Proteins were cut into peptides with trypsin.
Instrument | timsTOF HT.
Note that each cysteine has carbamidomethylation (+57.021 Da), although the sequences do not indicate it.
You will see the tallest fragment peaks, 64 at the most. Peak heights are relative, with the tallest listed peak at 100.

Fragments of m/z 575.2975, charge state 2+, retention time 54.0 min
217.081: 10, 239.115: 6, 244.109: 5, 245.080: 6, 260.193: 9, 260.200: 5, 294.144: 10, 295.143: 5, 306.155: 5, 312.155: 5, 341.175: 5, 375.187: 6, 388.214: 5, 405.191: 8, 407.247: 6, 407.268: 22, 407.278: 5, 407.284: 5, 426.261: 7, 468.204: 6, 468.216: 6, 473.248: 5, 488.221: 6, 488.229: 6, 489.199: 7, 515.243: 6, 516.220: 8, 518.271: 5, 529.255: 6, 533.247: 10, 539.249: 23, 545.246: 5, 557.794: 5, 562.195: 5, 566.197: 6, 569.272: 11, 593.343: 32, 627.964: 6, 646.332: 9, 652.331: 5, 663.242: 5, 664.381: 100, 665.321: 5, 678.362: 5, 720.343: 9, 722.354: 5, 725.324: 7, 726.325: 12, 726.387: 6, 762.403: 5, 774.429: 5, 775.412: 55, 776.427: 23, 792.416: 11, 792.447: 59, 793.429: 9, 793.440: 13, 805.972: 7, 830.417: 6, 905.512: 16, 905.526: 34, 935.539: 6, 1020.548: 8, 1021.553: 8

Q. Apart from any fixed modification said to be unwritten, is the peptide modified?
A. The answer is no.

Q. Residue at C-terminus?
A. Lysine, i.e. K.

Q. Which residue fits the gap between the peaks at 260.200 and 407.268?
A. The spacing of 147.068 matches phenylalanine (F), whose residue mass is 147.068.

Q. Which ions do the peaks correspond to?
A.
217.081  a2
245.080  b2
260.200  y2
388.214  y6-NH3^2+
405.191  int. AWF
407.268  y3
468.204  b4-H2O
539.249  b5-H2O
593.343  y4
664.381  y5
725.324  b6-H2O
775.412  y6-NH3
792.447  y6
905.526  y7
1020.548  y8
1021.553  y8 iso1

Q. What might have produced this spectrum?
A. EDLQAWFLK
Estimated probability: 99%

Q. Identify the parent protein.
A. LL-diaminopimelate aminotransferase (NEF87_000606, A0ABY6HLD2), residues 317 to 325.

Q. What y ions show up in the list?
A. y2, y3, y4, y5, y6, y7 and y8.